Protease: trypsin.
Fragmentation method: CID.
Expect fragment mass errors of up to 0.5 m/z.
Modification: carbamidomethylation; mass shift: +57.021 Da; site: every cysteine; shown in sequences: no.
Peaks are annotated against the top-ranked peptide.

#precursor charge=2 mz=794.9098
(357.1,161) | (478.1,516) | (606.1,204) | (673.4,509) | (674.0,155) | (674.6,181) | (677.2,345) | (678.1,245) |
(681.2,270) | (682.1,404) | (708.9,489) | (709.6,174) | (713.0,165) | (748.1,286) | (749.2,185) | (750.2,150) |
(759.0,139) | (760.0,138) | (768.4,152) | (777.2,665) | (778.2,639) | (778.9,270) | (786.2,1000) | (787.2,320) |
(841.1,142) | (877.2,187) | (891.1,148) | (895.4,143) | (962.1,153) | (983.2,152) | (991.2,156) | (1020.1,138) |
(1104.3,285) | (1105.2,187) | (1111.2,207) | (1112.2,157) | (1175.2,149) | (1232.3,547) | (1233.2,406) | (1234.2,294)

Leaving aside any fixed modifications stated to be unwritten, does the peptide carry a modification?
Modifications to report: none.

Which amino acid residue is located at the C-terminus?
Lysine (K)

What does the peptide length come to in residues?
Length: 16 residues.

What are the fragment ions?
y12 (1232.3); y4 (478.1); y13^2 (673.4); y14^2 (708.9); y12+i (1233.2); y6 (677.2); y7 (748.1); y10 (1104.3); b12 (1111.2); y5 (606.1); y10+i (1105.2); b8 (713.0); b4 (357.1); b12+i (1112.2); b11 (983.2); y11 (1175.2); b9 (841.1)

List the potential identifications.
  ATAIGANNQAAQSMLK, 0.99

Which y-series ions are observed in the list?
y4, y5, y6, y7, y10, y11, y12, y13 and y14.

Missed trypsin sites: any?
Zero missed sites.

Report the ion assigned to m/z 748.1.
m/z 748.1 corresponds to y7, i.e. the last 7 residues (AAQSMLK), charge 1+.